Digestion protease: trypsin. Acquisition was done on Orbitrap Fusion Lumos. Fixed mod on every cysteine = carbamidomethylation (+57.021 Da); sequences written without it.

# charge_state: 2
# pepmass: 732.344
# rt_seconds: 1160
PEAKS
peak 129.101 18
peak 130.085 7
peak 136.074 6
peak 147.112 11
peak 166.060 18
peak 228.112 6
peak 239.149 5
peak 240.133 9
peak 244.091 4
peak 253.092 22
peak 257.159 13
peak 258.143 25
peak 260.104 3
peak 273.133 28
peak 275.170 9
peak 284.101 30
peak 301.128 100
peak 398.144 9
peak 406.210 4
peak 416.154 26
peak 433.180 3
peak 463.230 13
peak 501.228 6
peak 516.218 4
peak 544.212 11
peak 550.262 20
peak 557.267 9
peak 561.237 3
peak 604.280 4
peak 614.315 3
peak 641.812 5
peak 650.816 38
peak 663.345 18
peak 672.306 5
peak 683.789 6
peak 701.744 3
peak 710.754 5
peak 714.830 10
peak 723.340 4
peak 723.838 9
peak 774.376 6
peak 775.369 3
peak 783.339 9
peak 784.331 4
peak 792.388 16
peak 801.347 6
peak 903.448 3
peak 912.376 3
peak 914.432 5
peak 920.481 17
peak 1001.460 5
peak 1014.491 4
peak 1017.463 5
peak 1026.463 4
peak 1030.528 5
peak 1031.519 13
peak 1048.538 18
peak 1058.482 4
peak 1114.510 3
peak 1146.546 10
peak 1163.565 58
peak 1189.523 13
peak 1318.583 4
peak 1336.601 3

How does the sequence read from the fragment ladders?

The precursor m/z of 732.344 at charge 2+ translates to a neutral mass of 1462.673 Da.

Start at 19.018 (water plus a proton) and follow the y series from the C-terminus:
y1 147.112: +128.094 = K
y2 275.170: +128.058 = Q
y3 406.210: +131.040 = M
y4 463.230: +57.020 = G
y5 550.262: +87.032 = S
y6 663.345: +113.083 = L/I
y7 792.388: +129.043 = E
y8 920.481: +128.093 = K
y9 1048.538: +128.057 = Q
y10 1163.565: +115.027 = D
MH+ minus the last y ion: 300.12 = a gap consistent with H + Y, or N + W

The b series goes from the N-terminus, and its starting value is a proton (1.007):
b2 301.128: +300.121 = a gap consistent with H + Y, or N + W
b3 416.154: +115.026 = D
b4 544.212: +128.058 = Q
b5 672.306: +128.094 = K
b6 801.347: +129.041 = E
b7 914.432: +113.085 = L/I
b8 1001.460: +87.028 = S
b9 1058.482: +57.022 = G
b10 1189.523: +131.041 = M
Beyond the last b ion, up to the whole peptide (MH+, less water): 256.15 = a gap consistent with K + Q

That gives <gap 300.121>DQKELSGMQK; these steps do not settle the rest. Leu and Ile weigh the same, so both are written L.

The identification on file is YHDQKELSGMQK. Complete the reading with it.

Gap 300.121 -> YH (300.122)
Whole peptide: calculated 1462.687 Da, measured 1462.673.

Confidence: 99%
Fragment annotation:
b2+ 301.128
y10+ 1163.565
y11++ 650.816
a2+ 273.133
b3+ 416.154
y2-NH3+ 258.143
int. HD 253.092
y5+ 550.262
y1-H2O+ 129.101
y9+ 1048.538
y6+ 663.345
y8+ 920.481
y7+ 792.388
y2-H2O+ 257.159
y4+ 463.230
b10+ 1189.523
y9-NH3+ 1031.519
b4+ 544.212
y1+ 147.112
y10-NH3+ 1146.546
y2+ 275.170
precursor-NH3++ 723.838
b3-H2O+ 398.144
b6-H2O+ 783.339
y1-NH3+ 130.085
int. DQKE 501.228
Imm-Y 136.074
y7-H2O+ 774.376
b6+ 801.347
b5+ 672.306
y9-H2O+ 1030.528
b7+ 914.432
y11-H2O++ 641.812
b8+ 1001.460
precursor-H2O++ 723.340
y3+ 406.210
a4+ 516.218
b9+ 1058.482
int. DQ 244.091
int. MQ 260.104
y8-NH3+ 903.448